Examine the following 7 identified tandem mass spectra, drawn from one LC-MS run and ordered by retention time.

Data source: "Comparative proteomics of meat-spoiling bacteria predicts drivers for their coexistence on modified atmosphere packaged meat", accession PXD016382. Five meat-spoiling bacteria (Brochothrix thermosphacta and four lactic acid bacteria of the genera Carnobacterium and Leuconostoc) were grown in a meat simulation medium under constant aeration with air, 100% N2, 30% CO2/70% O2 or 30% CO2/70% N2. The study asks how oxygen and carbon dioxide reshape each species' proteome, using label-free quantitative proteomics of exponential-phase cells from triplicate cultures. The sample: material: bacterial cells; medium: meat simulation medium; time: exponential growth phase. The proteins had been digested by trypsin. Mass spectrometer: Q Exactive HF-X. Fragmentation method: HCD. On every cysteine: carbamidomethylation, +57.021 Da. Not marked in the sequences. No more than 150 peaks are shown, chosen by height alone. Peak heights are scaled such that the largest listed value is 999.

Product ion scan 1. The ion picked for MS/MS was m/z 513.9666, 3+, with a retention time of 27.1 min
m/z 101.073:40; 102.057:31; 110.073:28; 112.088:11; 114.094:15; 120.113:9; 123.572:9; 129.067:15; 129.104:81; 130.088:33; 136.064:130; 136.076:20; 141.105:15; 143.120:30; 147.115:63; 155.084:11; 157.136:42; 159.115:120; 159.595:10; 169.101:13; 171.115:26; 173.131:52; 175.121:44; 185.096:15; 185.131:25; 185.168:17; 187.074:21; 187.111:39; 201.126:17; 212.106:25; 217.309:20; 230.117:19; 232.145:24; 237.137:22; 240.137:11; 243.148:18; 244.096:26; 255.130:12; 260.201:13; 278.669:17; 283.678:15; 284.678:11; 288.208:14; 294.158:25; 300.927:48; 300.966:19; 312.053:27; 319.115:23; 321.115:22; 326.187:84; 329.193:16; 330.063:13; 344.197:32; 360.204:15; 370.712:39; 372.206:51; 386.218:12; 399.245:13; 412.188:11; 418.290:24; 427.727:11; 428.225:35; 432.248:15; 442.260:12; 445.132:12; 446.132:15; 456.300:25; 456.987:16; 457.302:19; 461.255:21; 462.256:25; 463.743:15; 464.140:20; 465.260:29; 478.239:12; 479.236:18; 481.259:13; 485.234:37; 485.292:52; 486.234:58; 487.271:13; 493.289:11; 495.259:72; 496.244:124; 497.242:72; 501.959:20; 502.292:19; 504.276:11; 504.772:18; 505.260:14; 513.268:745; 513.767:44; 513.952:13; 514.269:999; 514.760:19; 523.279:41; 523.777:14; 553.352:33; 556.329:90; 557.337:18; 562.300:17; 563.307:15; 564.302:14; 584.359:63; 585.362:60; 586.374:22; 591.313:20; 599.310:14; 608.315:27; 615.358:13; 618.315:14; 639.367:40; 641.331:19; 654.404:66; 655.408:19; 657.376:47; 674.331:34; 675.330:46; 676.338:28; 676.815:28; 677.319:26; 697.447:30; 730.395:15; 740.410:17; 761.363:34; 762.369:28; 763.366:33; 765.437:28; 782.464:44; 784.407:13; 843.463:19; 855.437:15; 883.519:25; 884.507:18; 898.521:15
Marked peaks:
m/z 147.115: y1
m/z 260.201: y2
m/z 553.352: y5
m/z 654.404: y6
m/z 782.464: y7
m/z 883.519: y8
m/z 442.260: y8^2
m/z 372.206: b3
m/z 485.292: b4
m/z 243.148: b4^2
m/z 556.329: b5
m/z 278.669: b5^2
m/z 657.376: b6
m/z 329.193: b6^2
m/z 591.313: b11^2
m/z 129.104: y1-18
m/z 130.088: y1-17
m/z 765.437: y7-17
m/z 639.367: b6-18
m/z 740.410: b7-18
m/z 370.712: b7-18^2
m/z 101.073: immonium Q
m/z 110.073: immonium H
m/z 112.088: immonium R-17
m/z 557.337: b5 isotope
m/z 655.408: y6 isotope
Putative IDs:
  RSQLATTQTGHVIK (prob. 99%)
Precursor mass error: +16.3 ppm
Species: Brochothrix thermosphacta

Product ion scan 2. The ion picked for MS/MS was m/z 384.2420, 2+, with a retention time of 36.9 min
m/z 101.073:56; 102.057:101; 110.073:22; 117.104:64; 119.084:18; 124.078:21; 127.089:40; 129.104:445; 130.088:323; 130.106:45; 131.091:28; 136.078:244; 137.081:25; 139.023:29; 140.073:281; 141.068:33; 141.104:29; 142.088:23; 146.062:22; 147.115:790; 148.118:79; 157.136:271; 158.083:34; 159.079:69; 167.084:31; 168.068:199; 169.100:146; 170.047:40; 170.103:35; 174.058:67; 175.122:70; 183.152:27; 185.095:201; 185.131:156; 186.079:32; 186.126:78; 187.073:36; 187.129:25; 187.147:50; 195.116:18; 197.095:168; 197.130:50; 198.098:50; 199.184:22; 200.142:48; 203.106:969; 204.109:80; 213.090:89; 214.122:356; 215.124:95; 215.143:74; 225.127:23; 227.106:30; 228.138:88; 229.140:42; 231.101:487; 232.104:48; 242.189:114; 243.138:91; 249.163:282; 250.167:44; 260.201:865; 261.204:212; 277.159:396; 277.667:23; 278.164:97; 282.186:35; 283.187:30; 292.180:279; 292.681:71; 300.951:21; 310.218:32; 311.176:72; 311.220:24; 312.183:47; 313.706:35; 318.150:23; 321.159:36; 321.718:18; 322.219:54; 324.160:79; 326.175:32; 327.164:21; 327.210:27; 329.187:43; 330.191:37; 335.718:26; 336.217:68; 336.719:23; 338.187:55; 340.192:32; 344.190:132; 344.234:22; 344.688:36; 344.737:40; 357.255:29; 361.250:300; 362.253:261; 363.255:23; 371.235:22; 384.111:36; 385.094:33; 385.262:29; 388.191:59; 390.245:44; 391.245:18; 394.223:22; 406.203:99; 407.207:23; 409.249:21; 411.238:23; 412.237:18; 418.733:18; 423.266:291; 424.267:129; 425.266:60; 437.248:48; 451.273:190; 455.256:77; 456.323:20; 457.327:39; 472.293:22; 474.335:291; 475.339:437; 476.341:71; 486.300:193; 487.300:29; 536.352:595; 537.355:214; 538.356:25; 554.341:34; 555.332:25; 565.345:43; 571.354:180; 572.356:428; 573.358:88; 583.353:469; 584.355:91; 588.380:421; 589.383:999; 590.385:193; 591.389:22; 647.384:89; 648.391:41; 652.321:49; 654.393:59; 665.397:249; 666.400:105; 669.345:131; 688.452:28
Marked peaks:
m/z 147.115: y1
m/z 260.201: y2
m/z 486.300: y4
m/z 583.353: y5
m/z 292.180: y5^2
m/z 654.393: y6
m/z 185.131: b2
m/z 282.186: b3
m/z 129.104: y1-18
m/z 130.088: y1-17
m/z 242.189: y2-18
m/z 371.235: y3-18
m/z 565.345: y5-18
m/z 157.136: a2
m/z 324.160: PPE internal
m/z 340.192: PEL internal
m/z 437.248: PPEL internal
m/z 102.057: immonium E
m/z 130.106: y1-18 isotope
m/z 131.091: y1-17 isotope
m/z 148.118: y1 isotope
m/z 261.204: y2 isotope
m/z 292.681: y5^2 isotope
m/z 487.300: y4 isotope
m/z 584.355: y5 isotope
Putative IDs:
  IAPPELK (prob. 95%)
Precursor mass error: +13.7 ppm

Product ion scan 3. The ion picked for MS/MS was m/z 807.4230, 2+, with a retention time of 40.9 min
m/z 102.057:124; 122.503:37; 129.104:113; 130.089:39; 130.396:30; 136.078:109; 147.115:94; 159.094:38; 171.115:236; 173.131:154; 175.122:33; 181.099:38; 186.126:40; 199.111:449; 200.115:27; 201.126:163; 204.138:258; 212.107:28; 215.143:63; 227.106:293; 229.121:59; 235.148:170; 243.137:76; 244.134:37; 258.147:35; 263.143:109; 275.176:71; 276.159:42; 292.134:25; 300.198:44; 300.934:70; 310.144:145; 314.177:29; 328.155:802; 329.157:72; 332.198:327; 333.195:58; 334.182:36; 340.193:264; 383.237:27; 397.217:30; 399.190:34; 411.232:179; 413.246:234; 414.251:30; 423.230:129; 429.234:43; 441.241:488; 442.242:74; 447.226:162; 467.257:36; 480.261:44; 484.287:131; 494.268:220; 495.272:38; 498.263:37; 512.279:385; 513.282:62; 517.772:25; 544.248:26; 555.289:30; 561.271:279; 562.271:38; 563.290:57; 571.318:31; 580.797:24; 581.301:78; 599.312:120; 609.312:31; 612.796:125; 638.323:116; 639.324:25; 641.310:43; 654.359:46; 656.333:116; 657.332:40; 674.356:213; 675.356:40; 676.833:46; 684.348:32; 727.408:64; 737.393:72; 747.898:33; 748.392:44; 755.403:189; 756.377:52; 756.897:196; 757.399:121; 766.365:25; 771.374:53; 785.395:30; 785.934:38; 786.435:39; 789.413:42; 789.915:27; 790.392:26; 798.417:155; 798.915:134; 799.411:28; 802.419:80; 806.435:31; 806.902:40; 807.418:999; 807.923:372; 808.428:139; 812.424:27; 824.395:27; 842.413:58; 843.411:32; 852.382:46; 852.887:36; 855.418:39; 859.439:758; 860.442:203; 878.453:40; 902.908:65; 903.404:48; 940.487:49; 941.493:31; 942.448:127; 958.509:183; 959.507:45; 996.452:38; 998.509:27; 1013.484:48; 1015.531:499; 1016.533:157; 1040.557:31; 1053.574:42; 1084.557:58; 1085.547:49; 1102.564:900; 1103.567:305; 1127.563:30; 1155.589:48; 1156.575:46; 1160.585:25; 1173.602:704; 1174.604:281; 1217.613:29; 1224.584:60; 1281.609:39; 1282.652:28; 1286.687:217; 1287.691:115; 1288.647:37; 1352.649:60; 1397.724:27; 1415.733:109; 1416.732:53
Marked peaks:
m/z 147.115: y1
m/z 204.138: y2
m/z 275.176: y3
m/z 332.198: y4
m/z 447.226: y5
m/z 561.271: y6
m/z 674.356: y7
m/z 802.419: y8
m/z 859.439: y9
m/z 958.509: y10
m/z 1015.531: y11
m/z 1102.564: y12
m/z 1173.602: y13
m/z 1286.687: y14
m/z 1415.733: y15
m/z 756.897: y16^2
m/z 199.111: b2
m/z 328.155: b3
m/z 441.241: b4
m/z 512.279: b5
m/z 599.312: b6
m/z 656.333: b7
m/z 755.403: b8
m/z 812.424: b9
m/z 940.487: b10
m/z 1053.574: b11
m/z 1282.652: b13
m/z 129.104: y1-18
m/z 130.089: y1-17
m/z 186.126: y2-18
m/z 258.147: y3-17
m/z 544.248: y6-17
m/z 785.395: y8-17
m/z 842.413: y9-17
m/z 998.509: y11-17
m/z 1084.557: y12-18
m/z 1155.589: y13-18
m/z 1156.575: y13-17
m/z 1397.724: y15-18
m/z 747.898: y16-18^2
m/z 181.099: b2-18
m/z 310.144: b3-18
m/z 423.230: b4-18
m/z 494.268: b5-18
m/z 581.301: b6-18
m/z 638.323: b7-18
m/z 737.393: b8-18
m/z 171.115: a2
m/z 413.246: a4
m/z 484.287: a5
m/z 571.318: a6
m/z 727.408: a8
m/z 798.417: parent-18^2
m/z 807.418: parent^2
m/z 215.143: EL-28 internal
m/z 227.106: PE internal
m/z 243.137: EL internal
m/z 244.134: SGV internal
m/z 314.177: ELA internal
m/z 340.193: PEL internal
m/z 411.232: PELA internal
m/z 498.263: PELAS internal
m/z 555.289: PELASG internal
m/z 102.057: immonium E
m/z 200.115: b2 isotope
m/z 329.157: b3 isotope
m/z 414.251: a4 isotope
m/z 442.242: b4 isotope
m/z 495.272: b5-18 isotope
m/z 513.282: b5 isotope
m/z 562.271: y6 isotope
m/z 639.324: b7-18 isotope
m/z 657.332: b7 isotope
m/z 675.356: y7 isotope
m/z 748.392: y16-18^2 isotope
m/z 757.399: y16^2 isotope
m/z 798.915: parent-18^2 isotope
m/z 799.411: parent-18^2 2nd isotope
m/z 807.923: parent^2 isotope
m/z 808.428: parent^2 2nd isotope
m/z 843.411: y9-17 isotope
m/z 860.442: y9 isotope
m/z 941.493: b10 isotope
m/z 959.507: y10 isotope
m/z 1016.533: y11 isotope
m/z 1103.567: y12 isotope
m/z 1174.604: y13 isotope
m/z 1287.691: y14 isotope
m/z 1416.732: y15 isotope
Putative IDs:
  TPELASGVGQLNDGAGK (prob. 99%)
Precursor mass error: +16.0 ppm

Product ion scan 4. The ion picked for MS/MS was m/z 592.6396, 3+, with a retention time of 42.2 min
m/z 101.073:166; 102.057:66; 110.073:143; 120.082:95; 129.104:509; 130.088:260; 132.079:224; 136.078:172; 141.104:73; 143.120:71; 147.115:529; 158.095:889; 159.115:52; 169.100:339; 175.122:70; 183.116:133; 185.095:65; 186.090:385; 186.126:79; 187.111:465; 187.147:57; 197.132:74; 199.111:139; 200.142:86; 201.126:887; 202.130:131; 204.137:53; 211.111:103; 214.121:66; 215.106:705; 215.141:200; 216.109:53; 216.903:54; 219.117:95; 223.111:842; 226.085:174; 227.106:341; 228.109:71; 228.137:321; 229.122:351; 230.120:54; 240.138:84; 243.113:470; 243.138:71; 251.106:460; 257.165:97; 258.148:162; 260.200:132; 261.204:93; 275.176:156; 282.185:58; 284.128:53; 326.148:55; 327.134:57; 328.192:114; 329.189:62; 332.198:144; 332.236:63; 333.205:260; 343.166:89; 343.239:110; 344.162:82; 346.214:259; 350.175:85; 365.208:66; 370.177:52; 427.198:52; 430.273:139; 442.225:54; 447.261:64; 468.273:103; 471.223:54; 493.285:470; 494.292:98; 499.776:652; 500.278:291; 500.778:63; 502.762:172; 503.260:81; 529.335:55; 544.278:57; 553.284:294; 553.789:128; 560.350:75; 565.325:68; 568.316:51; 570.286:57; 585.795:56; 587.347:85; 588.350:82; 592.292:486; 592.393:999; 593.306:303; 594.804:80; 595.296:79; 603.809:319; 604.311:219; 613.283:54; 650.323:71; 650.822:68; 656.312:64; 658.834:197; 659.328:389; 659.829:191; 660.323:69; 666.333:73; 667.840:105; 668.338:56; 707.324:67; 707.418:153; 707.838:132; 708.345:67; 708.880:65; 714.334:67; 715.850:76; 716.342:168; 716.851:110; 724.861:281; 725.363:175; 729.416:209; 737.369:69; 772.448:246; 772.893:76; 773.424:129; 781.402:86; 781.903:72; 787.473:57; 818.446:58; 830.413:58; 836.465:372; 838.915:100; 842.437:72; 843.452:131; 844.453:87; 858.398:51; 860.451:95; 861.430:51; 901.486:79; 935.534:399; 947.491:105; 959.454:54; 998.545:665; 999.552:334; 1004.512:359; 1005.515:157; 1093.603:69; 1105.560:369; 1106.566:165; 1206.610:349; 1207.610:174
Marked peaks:
m/z 147.115: y1
m/z 275.176: y2
m/z 346.214: y3
m/z 493.285: y4
m/z 729.416: y6
m/z 365.208: y6^2
m/z 860.451: y7
m/z 947.491: y8
m/z 1004.512: y9
m/z 502.762: y9^2
m/z 1105.560: y10
m/z 553.284: y10^2
m/z 1206.610: y11
m/z 603.809: y11^2
m/z 667.840: y12^2
m/z 724.861: y13^2
m/z 781.402: y14^2
m/z 838.915: y15^2
m/z 215.106: b2
m/z 328.192: b3
m/z 715.850: b13^2
m/z 129.104: y1-18
m/z 130.088: y1-17
m/z 257.165: y2-18
m/z 258.148: y2-17
m/z 329.189: y3-17
m/z 544.278: y10-18^2
m/z 594.804: y11-18^2
m/z 595.296: y11-17^2
m/z 658.834: y12-18^2
m/z 659.328: y12-17^2
m/z 716.342: y13-17^2
m/z 772.893: y14-17^2
m/z 830.413: y15-17^2
m/z 187.111: a2
m/z 326.148: NQT-18 internal
m/z 343.166: DIN internal
m/z 344.162: NQT internal
m/z 471.223: DINQ internal
m/z 101.073: immonium Q
m/z 110.073: immonium H
m/z 120.082: immonium F
m/z 216.109: b2 isotope
m/z 494.292: y4 isotope
m/z 503.260: y9^2 isotope
m/z 553.789: y10^2 isotope
m/z 604.311: y11^2 isotope
m/z 659.829: y12-17^2 isotope
m/z 668.338: y12^2 isotope
m/z 725.363: y13^2 isotope
m/z 781.903: y14^2 isotope
m/z 1005.515: y9 isotope
m/z 1106.566: y10 isotope
m/z 1207.610: y11 isotope
Putative IDs:
  VDINQTTGSMHVFAQK (prob. 99%)
Precursor mass error: +16.7 ppm
Species: Brochothrix thermosphacta

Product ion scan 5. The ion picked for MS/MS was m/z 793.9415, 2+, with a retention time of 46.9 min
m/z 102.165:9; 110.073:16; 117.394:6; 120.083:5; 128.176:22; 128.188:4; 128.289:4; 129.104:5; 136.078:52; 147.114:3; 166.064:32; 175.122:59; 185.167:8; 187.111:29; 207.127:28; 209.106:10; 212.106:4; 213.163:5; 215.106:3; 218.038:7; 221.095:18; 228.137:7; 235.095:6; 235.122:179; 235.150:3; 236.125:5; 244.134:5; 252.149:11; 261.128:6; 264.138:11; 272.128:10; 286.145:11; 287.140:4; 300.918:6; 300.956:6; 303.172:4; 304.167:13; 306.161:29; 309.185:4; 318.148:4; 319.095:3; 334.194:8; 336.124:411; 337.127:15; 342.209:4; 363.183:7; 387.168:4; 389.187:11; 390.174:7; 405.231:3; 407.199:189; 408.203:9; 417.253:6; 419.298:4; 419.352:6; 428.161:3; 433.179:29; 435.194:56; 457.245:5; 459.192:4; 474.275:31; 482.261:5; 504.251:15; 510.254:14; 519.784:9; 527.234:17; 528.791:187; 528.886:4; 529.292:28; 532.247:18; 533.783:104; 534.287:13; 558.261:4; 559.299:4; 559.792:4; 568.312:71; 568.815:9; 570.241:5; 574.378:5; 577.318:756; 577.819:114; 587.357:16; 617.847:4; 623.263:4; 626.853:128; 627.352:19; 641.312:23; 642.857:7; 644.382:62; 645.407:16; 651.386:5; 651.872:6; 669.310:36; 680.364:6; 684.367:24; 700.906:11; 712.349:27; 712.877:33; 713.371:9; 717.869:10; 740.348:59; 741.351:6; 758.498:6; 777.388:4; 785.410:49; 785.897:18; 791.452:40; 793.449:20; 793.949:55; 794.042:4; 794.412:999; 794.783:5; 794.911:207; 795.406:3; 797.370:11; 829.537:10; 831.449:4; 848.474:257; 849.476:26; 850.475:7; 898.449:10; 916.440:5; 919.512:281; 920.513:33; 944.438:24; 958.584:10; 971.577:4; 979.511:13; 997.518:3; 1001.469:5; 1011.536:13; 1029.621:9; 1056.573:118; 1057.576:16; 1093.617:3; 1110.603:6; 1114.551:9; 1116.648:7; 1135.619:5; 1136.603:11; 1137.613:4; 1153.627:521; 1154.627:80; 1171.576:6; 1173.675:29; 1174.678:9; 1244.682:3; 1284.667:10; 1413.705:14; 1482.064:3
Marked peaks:
m/z 147.114: y1
m/z 574.378: y5
m/z 645.407: y6
m/z 758.498: y7
m/z 829.537: y8
m/z 958.584: y9
m/z 1029.621: y10
m/z 1116.648: y11
m/z 1173.675: y12
m/z 700.906: y14^2
m/z 286.145: b3
m/z 558.261: b6
m/z 1171.576: b13
m/z 1284.667: b14
m/z 129.104: y1-18
m/z 642.857: y13-17^2
m/z 1174.678: y12 isotope
Putative IDs:
  ADVQGSAEALAASLRK (prob. 90%)
Precursor mass error: +16.4 ppm
Species: Brochothrix thermosphacta

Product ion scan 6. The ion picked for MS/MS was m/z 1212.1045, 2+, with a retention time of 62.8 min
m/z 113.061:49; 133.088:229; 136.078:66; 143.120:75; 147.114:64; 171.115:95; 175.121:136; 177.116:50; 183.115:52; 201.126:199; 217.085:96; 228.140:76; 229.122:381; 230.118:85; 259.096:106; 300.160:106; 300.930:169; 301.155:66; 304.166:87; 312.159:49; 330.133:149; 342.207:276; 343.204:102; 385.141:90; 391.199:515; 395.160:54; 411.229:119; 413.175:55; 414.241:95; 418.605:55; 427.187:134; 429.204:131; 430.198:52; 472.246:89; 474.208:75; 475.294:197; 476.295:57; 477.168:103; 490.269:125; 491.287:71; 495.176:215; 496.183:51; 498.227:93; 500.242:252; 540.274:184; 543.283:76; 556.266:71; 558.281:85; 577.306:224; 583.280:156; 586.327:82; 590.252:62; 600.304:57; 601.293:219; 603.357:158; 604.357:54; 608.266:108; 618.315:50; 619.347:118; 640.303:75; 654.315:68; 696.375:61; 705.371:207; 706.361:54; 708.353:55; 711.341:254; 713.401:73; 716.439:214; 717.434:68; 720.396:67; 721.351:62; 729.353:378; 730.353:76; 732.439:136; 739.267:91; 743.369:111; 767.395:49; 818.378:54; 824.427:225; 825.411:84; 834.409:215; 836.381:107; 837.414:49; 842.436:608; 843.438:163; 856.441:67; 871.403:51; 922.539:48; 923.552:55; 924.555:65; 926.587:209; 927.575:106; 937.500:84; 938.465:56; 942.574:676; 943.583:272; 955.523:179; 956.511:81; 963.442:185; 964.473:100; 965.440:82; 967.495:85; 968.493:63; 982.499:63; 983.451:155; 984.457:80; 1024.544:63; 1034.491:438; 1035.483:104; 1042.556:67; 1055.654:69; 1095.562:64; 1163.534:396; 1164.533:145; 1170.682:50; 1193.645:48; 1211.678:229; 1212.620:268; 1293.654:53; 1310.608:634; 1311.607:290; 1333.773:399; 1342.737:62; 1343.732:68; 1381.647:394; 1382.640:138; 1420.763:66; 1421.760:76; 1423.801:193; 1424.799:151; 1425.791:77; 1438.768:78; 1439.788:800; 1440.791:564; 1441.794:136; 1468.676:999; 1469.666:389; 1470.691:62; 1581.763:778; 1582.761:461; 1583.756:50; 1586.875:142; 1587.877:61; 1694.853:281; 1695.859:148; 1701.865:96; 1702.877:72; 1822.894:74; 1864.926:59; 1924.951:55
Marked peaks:
m/z 175.121: y1
m/z 304.166: y2
m/z 391.199: y3
m/z 490.269: y4
m/z 577.306: y5
m/z 834.409: y7
m/z 963.442: y8
m/z 1034.491: y9
m/z 1163.534: y10
m/z 1310.608: y11
m/z 1381.647: y12
m/z 1468.676: y13
m/z 1581.763: y14
m/z 1694.853: y15
m/z 1822.894: y16
m/z 171.115: b2
m/z 300.160: b3
m/z 429.204: b4
m/z 500.242: b5
m/z 601.293: b6
m/z 729.353: b7
m/z 842.436: b8
m/z 955.523: b9
m/z 1042.556: b10
m/z 583.280: b6-18
m/z 711.341: b7-18
m/z 824.427: b8-18
m/z 825.411: b8-17
m/z 1024.544: b10-18
m/z 143.120: a2
m/z 472.246: a5
m/z 183.115: IS-18 internal
m/z 201.126: IS internal
m/z 217.085: SE internal
m/z 229.122: VE internal
m/z 230.118: TQ internal
m/z 259.096: EE internal
m/z 301.155: ATQ internal
m/z 330.133: EEA internal
m/z 343.204: TQI internal
m/z 414.241: ATQI internal
m/z 430.198: EATQ internal
m/z 730.353: b7 isotope
m/z 843.438: b8 isotope
m/z 1164.533: y10 isotope
m/z 1311.607: y11 isotope
m/z 1382.640: y12 isotope
m/z 1582.761: y14 isotope
m/z 1583.756: y14 2nd isotope
m/z 1695.859: y15 isotope
Putative IDs:
  AVEEATQIISAFEAEEQSVSER (prob. 99%)
Precursor mass error: +18.3 ppm

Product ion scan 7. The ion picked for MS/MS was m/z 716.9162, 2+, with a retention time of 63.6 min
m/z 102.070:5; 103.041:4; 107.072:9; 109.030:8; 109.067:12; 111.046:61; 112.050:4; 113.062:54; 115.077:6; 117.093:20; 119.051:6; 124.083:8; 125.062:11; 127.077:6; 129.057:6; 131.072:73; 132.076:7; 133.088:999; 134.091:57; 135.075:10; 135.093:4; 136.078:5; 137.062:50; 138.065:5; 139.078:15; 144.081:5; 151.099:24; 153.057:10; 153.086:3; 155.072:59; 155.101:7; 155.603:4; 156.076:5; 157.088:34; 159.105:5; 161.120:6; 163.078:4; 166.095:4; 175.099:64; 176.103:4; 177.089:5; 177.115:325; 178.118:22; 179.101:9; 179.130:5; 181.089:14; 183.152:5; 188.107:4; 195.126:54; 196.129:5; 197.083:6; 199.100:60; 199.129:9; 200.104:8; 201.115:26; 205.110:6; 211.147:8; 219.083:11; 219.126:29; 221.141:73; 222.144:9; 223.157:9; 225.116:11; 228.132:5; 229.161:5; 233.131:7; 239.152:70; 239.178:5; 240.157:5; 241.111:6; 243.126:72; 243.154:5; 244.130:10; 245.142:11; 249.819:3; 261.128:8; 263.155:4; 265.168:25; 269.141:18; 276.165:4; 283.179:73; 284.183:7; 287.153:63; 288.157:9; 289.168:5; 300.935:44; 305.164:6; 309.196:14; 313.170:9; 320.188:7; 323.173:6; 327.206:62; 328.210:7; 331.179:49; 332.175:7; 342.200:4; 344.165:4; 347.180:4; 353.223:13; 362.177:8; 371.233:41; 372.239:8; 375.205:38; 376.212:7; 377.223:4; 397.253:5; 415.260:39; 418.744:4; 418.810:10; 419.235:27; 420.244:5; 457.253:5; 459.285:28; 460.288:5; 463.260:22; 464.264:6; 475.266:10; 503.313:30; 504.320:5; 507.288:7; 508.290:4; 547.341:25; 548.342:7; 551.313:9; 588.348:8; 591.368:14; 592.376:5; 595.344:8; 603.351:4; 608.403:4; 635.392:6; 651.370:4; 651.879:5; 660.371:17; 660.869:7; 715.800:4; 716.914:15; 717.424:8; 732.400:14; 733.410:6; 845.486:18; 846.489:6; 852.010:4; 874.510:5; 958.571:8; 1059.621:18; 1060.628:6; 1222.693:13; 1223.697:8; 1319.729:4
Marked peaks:
m/z 603.351: y5
m/z 732.400: y6
m/z 845.486: y7
m/z 958.571: y8
m/z 1059.621: y9
m/z 1319.729: y11
m/z 660.371: y11^2
m/z 211.147: b2
m/z 588.348: b5
m/z 651.370: y11-18^2
m/z 457.253: b4-18
m/z 183.152: a2
m/z 660.869: y11^2 isotope
m/z 733.410: y6 isotope
m/z 846.489: y7 isotope
m/z 1060.628: y9 isotope
Putative IDs:
  IPYTLIEELVSR (prob. 90%)
Precursor mass error: +14.3 ppm